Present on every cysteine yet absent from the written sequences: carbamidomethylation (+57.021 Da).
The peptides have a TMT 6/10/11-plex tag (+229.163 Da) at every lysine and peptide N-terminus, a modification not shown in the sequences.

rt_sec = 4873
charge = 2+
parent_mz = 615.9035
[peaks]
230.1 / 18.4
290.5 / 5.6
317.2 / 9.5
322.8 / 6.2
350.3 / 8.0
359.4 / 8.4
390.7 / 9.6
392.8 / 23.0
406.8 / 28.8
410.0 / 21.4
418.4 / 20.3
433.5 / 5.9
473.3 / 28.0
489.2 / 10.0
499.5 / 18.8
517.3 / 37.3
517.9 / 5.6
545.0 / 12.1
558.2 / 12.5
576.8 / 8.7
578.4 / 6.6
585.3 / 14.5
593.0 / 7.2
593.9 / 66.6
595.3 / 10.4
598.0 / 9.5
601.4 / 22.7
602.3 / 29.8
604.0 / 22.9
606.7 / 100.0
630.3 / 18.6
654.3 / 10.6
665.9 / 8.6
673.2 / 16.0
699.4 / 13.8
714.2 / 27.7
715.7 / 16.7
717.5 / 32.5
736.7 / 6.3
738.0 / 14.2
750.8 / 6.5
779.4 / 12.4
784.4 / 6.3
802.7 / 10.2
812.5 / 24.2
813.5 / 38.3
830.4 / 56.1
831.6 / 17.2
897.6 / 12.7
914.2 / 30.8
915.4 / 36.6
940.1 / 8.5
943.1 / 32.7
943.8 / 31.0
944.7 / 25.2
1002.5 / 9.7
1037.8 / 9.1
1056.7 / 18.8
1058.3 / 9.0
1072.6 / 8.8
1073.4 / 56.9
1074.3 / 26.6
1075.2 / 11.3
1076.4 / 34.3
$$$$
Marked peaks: 601.4: y5; 813.5: y7; 914.2: y8; 317.2: b1; 418.4: b2; 517.3: b3; 630.3: b4; 717.5: b5; 830.4: b6; 943.8: b7; 1056.7: b8; 897.6: y8-NH3; 699.4: b5-H2O; 812.5: b6-H2O; 489.2: a3; 606.7: precursor-H2O^2
Candidates:
1. STVLSLLLR, 99%
PTMs: only the fixed ones
Formula: C53[13C]4H104N13[15N]O15
Theoretical neutral mass: 1229.7910 Da
Matched intensity: 37%
Bonds covered: 8 of 8
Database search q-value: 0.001
Taxon: Homo sapiens
Residues whose order the peaks leave open: none

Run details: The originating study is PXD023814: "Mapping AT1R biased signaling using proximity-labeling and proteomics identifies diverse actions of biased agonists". In terms of species, the sample is from Homo sapiens. The study maps proteins near the angiotensin II type 1 receptor (AT1R) after stimulation with six ligands of different bias (full agonist, partial agonist, G protein-biased and beta-arrestin-biased agonists) at 90 s, 10 min and 60 min, using APEX peroxidase proximity labeling in receptor-overexpressing cells. Biotinylated proteins were enriched and quantified by multiplexed TMT proteomics, with four independent experiments per time point. Sample conditions: material: cells (streptavidin-enriched proximity-labeled proteins); genotype: doxycycline-inducible AT1R-APEX overexpression; extract: biotin-streptavidin enrichment; method: TMT multiplexed labeling, Orbitrap. Protease for the digest: trypsin. Method used for fragmentation: CID. MS2 resolution: low (0.5 m/z tolerance).